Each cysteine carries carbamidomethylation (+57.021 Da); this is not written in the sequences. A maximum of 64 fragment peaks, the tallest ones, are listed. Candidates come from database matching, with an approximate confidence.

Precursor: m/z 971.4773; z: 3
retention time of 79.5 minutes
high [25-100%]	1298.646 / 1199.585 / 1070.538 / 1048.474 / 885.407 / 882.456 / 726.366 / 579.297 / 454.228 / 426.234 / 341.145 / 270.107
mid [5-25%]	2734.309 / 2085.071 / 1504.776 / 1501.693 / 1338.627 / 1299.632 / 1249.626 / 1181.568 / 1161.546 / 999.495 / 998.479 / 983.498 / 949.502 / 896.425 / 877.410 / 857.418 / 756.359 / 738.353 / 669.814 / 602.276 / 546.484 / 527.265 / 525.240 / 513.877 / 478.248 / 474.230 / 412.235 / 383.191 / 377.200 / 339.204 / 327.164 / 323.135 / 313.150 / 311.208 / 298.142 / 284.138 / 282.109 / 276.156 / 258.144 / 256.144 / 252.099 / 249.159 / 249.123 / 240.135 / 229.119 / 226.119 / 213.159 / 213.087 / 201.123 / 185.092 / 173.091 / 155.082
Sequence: DPGAIPWKDTGAEYIVESTGVFTTTEK [high]
PTMs: none; Formula: C131H198N30O45; Bond coverage: 17 of 26; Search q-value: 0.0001; From protein: Glyceraldehyde-3-phosphate dehydrogenase (MMYC01_202119, G0Z838); Location: 80-106; Taxon: Madurella mycetomatis; Stretches of unproven order: D1-P2, W7-E13, G20-V21, E26-K27
Peaks accounted for:
* 155.08 = PG internal
* 185.09 = a2+
* 201.12 = VE-CO internal
* 213.09 = b2+
* 213.16 = IV internal
* 226.12 = PGA internal
* 229.12 = VE internal
* 249.12 = FT internal
* 252.10 = b3-H2O+
* 256.14 = PW-CO internal
* 258.14 = y2-H2O+
* 270.11 = b3+
* 276.16 = y2+
* 284.14 = PW internal
* 313.15 = a4+
* 323.14 = b4-H2O+
* 339.20 = PGAI internal
* 341.15 = b4+
* 377.20 = y3+
* 412.24 = PWK internal
* 426.23 = a5+
* 454.23 = b5+
* 478.25 = y4+
* 527.27 = y10-NH3++
* 579.30 = y5+
* 669.81 = b13++
* 726.37 = y6+
* 857.42 = b16++
* 882.46 = y8+
* 983.50 = y9+
* 1070.54 = y10+
* 1181.57 = y21++
* 1199.59 = y11+
* 1298.65 = y12+
* 1338.63 = b13+
* 1501.69 = b14+

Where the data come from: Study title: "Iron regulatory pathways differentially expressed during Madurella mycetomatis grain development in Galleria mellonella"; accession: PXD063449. The sample under study is from Madurella mycetomatis. Recorded for this sample: strain: MM55; material: mycelia; treatment: iron limitation; time: 7 days; medium: iron-deplete yeast nitrogen base with glucose and glutamine, pH 6.5; extract: SDS lysate, FASP tryptic digest. For digestion, trypsin was used. Spectra were acquired by HCD fragmentation; the instrument was Q Exactive.